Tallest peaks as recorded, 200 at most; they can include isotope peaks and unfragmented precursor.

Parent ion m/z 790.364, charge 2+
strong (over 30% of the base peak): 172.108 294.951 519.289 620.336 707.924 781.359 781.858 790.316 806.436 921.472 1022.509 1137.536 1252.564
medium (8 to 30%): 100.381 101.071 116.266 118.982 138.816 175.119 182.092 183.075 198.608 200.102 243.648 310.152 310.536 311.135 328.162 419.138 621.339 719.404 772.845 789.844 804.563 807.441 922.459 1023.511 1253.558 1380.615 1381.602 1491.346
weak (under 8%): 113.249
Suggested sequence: QAQDDTDSVTSGTVR
P(correct): 99%
Cleavages seen: 9 of 14
From protein: Zinc finger protein 462 (znf462.L, A0A1L8HYI8)
Location: 571-585
Protein's organism: Xenopus laevis
Neutral mass: 1578.713 Da
Peak labels:
781.359  prec-H2O²⁺
620.336  y6
781.858  prec-H2O²⁺ 13C
806.436  y8
1022.509  y10
172.108  a2
1252.564  y12
519.289  y5
1137.536  y11
311.135  b3-NH3
182.092  b2-H2O
1380.615  y13
200.102  b2
807.441  y8 13C
328.162  b3
1023.511  y10 13C
719.404  y7
621.339  y6 13C
1253.558  y12 13C
101.071  a1
183.075  b2-NH3
175.119  y1
419.138  int DTDS
310.152  b3-H2O

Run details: The analysed material came from Xenopus laevis. Recorded for this sample: material: egg extract replicating chromatin; fraction: band 02. Protease: trypsin. MS used: Orbitrap Fusion Lumos.